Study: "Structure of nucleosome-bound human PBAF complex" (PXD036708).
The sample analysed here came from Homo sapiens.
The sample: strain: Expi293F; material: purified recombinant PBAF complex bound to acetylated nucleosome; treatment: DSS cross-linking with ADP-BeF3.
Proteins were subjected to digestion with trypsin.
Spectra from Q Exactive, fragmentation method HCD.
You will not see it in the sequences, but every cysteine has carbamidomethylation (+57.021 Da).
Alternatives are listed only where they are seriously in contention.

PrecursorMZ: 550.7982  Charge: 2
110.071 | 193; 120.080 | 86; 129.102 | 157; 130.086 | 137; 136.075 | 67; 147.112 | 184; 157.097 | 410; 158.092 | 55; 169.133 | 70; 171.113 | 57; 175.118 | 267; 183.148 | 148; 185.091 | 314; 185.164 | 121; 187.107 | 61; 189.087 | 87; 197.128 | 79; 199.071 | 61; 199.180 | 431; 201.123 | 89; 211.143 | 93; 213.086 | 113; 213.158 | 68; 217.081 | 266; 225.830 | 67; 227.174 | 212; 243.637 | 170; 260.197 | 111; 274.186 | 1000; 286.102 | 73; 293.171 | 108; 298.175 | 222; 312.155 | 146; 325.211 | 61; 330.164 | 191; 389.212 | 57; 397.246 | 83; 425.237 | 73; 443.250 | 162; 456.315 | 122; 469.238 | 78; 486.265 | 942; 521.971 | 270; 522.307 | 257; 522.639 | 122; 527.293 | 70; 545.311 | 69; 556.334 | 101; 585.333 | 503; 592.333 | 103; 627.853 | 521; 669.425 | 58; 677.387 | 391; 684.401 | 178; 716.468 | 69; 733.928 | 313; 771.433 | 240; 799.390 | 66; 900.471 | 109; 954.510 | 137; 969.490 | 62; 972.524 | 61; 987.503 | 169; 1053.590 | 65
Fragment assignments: 175.118 (y1+ +R); 274.186 (y2+ +V); 389.212 (y3+ +D); 486.265 (y4+ +P); 585.333 (y5+ +V); 293.171 (y5++); 684.401 (y6+ +V); 771.433 (y7+ +S); 900.471 (y8+ +E); 987.503 (y9+ +S); 201.123 (b2+ +LS); 330.164 (b3+ +E); 158.092 (y1-NH3+); 469.238 (y4-NH3+); 969.490 (y9-H2O+); 312.155 (b3-H2O+)
Matches: {"LSESVVPDVR": "99%"}
Elemental formula: C47H81N13O17
Calculated mass: 1099.5873 Da
Bond coverage: 9 of 9
Protein match: SWI/SNF-related matrix-associated actin-dependent regulator of chromatin subfamily E member 1 (SMARCE1, Q969G3)
Location: 207-216
Taxon: Homo sapiens
Specificity: one end was not made by the enzyme
Residues the ladder does not order: none